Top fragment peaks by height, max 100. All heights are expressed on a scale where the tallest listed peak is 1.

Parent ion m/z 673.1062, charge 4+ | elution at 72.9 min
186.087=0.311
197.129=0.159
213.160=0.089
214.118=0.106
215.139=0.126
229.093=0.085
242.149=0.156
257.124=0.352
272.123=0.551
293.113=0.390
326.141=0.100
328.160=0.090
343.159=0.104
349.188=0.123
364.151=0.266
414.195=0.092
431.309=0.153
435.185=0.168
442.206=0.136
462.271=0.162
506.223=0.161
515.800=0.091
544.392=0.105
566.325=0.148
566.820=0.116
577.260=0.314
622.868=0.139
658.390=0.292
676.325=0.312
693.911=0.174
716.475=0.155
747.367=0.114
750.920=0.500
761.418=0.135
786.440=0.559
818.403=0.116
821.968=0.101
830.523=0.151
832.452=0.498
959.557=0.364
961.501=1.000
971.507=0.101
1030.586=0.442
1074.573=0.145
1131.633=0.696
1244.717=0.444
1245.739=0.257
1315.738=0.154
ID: AAYEAAVAANDAANAALTAENTAIKKR [75%]; alternatively AAYEAAVAANNAANAALTAENTAIKKR picked at isotope +1 [20%]
Another sequence also explains some of the peaks.
Fragment annotation, taking the likeliest candidate: y3 = 431.31, y4 = 544.39, y6 = 716.48, y7 = 830.52, y8 = 959.56, y9 = 1030.59, y9++ = 515.80, y10 = 1131.63, y10++ = 566.33, y11 = 1244.72, y11++ = 622.87, y12++ = 658.39, y13++ = 693.91, y14++ = 750.92, y15++ = 786.44, y16++ = 821.97, b4 = 435.19, b5 = 506.22, b6 = 577.26, b7 = 676.33, b8 = 747.37, b9 = 818.40, internal-AN = 186.09, internal-LT-H2O = 197.13, internal-LT = 215.14, internal-AAV = 242.15, internal-AAN = 257.12, internal-EAA = 272.12, internal-YE = 293.11, internal-AANA = 328.16, internal-AYE = 364.15

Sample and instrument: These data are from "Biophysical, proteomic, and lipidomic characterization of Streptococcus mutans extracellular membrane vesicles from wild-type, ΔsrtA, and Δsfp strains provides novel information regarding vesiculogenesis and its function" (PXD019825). The origin of the sample is Streptococcus mutans serotype C. Streptococcus mutans wild type and deletion mutants of sortase A and the 4'-phosphopantetheinyl transferase Sfp were compared. These runs are the proteomes of cytoplasmic membrane preparations from each strain. The design tests how the gene deletions change the membrane proteome. Conditions of this sample: material: cytoplasmic membrane; medium: Terleckyj defined medium; genotype: sfp deletion. The protein sample was treated with trypsin for digestion. The instrument was Q Exactive HF.